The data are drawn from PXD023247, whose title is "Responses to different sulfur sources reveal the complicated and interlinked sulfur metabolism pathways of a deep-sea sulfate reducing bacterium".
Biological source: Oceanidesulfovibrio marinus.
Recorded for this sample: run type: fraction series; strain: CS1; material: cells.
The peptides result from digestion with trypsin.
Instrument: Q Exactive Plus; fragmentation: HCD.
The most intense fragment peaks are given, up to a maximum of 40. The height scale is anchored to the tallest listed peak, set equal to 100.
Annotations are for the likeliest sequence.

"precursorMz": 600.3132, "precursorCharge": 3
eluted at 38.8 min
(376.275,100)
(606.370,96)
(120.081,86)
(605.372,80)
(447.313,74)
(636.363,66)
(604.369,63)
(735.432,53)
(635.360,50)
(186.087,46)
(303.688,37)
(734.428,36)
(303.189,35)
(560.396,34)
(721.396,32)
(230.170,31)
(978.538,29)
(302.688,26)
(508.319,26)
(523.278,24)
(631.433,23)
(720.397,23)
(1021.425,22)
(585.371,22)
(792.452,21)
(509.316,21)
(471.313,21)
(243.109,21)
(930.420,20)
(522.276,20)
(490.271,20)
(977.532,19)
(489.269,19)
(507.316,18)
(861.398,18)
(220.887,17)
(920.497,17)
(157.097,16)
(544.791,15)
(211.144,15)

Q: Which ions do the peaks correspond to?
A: 120.081 -> imm F, 230.170 -> tag ion, 376.275 -> y1, 447.313 -> y2, 471.313 -> b2, 560.396 -> y3, 631.433 -> y4, 861.398 -> b5, 1021.425 -> b6

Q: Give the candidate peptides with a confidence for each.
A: (tmt)-LQC(cam)DDC(cam)FALAK(tmt)
Reliability: very strong, 99%
Other possibilities: nothing close